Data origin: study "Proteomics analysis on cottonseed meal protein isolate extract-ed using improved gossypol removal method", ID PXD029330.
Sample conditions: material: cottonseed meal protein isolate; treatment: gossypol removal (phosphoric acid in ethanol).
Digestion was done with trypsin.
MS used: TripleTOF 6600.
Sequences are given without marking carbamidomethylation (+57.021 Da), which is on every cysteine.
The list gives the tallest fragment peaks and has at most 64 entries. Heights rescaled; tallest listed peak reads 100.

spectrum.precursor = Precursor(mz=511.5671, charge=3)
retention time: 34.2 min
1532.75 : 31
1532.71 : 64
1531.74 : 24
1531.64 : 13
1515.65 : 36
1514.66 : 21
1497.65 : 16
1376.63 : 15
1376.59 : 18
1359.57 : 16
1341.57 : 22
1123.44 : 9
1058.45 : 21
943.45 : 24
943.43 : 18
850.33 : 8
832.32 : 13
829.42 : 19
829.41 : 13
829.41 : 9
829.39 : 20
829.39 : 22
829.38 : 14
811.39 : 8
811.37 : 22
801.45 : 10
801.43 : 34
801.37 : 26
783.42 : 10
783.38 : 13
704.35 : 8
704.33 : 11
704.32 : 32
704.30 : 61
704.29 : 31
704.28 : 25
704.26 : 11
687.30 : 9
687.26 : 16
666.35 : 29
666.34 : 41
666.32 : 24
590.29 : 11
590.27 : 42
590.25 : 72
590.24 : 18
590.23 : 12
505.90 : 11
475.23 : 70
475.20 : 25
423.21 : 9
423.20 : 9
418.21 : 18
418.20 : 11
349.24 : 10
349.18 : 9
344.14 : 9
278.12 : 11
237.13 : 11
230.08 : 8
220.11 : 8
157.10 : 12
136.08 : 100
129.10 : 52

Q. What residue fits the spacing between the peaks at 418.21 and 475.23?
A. A gap of 57.02 fits glycine (G), residue mass 57.02.

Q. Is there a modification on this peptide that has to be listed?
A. No, none.

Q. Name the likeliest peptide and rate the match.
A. GVVHWSYNDGNER
Estimated confidence: 99%

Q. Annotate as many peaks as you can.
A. 129.10 is a(2)+; 136.08 is imm(Y); 157.10 is b(2)+; 230.08 is internal ND; 344.14 is y(6)-NH3++; 418.21 is y(3)+; 423.21 is internal VHW; 475.23 is y(4)+; 590.25 is y(5)+; 666.34 is b(6)+; 687.26 is y(6)-NH3+; 704.30 is y(6)+; 811.39 is b(7)-H2O+; 829.39 is b(7)+; 850.33 is y(7)-NH3+; 943.45 is b(8)+; 1058.45 is b(9)+; 1123.44 is y(9)-NH3+; 1341.57 is b(12)-NH3+; 1359.57 is y(11)-NH3+; 1376.59 is y(11)+

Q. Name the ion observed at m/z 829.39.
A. m/z 829.39 is identified as b(7)+, representing the first 7 residues (GVVHWSY), charge 1+.

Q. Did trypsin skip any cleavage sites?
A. It has none.

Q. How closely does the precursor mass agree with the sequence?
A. From the calculated m/z, 511.5674, an error of -0.6 ppm follows.